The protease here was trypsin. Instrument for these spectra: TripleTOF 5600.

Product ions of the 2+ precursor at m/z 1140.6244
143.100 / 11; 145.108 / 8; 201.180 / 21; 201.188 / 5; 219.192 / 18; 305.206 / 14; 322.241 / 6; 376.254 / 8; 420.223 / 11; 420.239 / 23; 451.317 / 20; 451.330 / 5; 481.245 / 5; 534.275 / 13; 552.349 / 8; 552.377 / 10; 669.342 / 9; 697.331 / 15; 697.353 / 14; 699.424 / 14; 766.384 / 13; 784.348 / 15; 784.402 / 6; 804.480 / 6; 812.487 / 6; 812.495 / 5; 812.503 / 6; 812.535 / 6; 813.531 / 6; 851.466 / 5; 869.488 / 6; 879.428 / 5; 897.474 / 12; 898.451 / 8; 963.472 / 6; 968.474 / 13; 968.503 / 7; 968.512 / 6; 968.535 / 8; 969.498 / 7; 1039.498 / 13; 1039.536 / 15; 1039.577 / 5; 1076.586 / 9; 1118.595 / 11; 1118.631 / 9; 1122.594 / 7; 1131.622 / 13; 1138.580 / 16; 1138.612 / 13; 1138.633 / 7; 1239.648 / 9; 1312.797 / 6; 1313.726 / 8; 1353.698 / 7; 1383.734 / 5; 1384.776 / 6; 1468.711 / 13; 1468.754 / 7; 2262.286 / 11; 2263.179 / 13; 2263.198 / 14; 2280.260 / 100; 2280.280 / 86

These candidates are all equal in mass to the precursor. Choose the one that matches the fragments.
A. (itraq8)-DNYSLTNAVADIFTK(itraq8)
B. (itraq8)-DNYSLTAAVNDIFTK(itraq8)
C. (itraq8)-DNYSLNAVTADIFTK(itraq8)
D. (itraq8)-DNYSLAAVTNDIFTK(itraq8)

Pick D, (itraq8)-DNYSLAAVTNDIFTK(itraq8). The counts of b and y ions that match are 9 for A, 10 for B, 9 for C and 13 for D.

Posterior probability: 0.99
Peak identities:
- 451.317: y1 +K(itraq8)
- 699.424: y3 +FT
- 812.503: y4 +I
- 420.239: b1 +(itraq8)-D
- 534.275: b2 +N
- 697.353: b3 +Y
- 897.474: b5 +SL
- 968.503: b6 +A
- 1039.536: b7 +A
- 1138.612: b8 +V
- 1239.648: b9 +T
- 1353.698: b10 +N
- 1468.711: b11 +D
- 669.342: a3
- 1131.622: parent-H2O++
- 969.498: b6 isotope